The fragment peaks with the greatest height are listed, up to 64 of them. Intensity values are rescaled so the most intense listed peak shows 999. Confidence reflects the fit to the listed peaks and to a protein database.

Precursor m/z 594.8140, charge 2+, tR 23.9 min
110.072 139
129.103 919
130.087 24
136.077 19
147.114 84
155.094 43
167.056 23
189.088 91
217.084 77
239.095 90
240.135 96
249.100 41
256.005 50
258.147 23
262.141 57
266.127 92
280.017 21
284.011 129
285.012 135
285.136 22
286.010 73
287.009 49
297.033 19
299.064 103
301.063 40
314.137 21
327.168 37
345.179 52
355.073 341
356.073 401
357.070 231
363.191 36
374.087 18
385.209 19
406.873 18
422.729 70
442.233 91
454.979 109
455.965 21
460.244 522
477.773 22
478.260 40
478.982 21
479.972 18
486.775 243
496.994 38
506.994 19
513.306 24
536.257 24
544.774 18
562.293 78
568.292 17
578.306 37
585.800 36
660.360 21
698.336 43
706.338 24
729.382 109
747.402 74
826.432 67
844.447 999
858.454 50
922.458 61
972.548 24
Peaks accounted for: y(1)-H2O+ = 129.103, y(1)-NH3+ = 130.087, y(1)+ = 147.114, a(2)+ = 189.088, b(2)+ = 217.084, internal-EK-H2O = 240.135, internal-EK = 258.147, y(2)+ = 262.141, internal-PTD = 314.137, b(3)-H2O+ = 327.168, b(3)+ = 345.179, y(3)+ = 363.191, internal-PSSI = 385.209, y(8)++ = 422.729, b(4)+ = 442.233, y(4)+ = 460.244, y(9)-H2O++ = 477.773, y(9)-NH3++ = 478.260, y(9)++ = 486.775, y(6)+ = 660.360, b(7)+ = 729.382, b(8)+ = 826.432, y(8)+ = 844.447, y(9)+ = 972.548
Candidate peptides: {"SEKPSSIPTDK": "99%"}
Formula: C50H85N13O20; Theoretical neutral mass: 1187.6034 Da; Precursor mass error: +8.5 ppm; Bond coverage: 8 of 10; Protein match: Procollagen-lysine,2-oxoglutarate 5-dioxygenase 2 (PLOD2, O00469); Organism: Homo sapiens

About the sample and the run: Taxonomy: Homo sapiens. The spectra were recorded with HCD fragmentation.